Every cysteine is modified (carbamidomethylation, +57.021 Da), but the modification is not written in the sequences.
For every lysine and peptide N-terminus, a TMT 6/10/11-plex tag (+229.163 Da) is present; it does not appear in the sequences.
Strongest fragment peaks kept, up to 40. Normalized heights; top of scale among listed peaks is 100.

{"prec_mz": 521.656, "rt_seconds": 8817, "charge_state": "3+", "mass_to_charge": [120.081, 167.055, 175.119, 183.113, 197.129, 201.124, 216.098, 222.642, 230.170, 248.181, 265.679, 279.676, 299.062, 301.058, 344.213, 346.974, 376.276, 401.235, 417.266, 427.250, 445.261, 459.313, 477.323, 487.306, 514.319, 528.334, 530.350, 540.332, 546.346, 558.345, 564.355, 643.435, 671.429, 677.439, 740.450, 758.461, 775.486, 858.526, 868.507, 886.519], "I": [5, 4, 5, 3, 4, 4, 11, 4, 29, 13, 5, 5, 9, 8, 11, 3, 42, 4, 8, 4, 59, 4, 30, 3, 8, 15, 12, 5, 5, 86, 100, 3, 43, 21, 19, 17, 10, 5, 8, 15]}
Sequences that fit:
#1 NTLLSQISTK, probability 99%
Share of listed intensity explained: 84%; Bond coverage: 9 of 9; Precursor neutral mass: 1561.946 Da; Residues the ladder does not order: none
Annotated peaks: 183.113 -> internal LS-18 | 201.124 -> internal LS | 216.098 -> internal SQ | 230.170 -> intact tag | 344.213 -> b(1) | 376.276 -> y(1) | 417.266 -> a(2) | 427.250 -> b(2)-18 | 445.261 -> b(2) | 459.313 -> y(2)-18 | 477.323 -> y(2) | 530.350 -> a(3) | 540.332 -> b(3)-18 | 546.346 -> y(3)-18 | 558.345 -> b(3) | 564.355 -> y(3) | 643.435 -> a(4) | 671.429 -> b(4) | 677.439 -> y(4) | 740.450 -> b(5)-18 | 758.461 -> b(5) | 858.526 -> a(6) | 868.507 -> b(6)-18 | 886.519 -> b(6)

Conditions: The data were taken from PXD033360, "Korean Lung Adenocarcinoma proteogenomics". The origin of the sample is Homo sapiens. Recorded for this sample: material: lung tissue; clinical group: never-smoker lung adenocarcinoma without EGFR or ALK alteration; extract: tryptic peptides, high-pH reversed-phase fraction, global proteome; fraction: 22. The proteins had been digested by trypsin. Instrument: Q Exactive, HCD.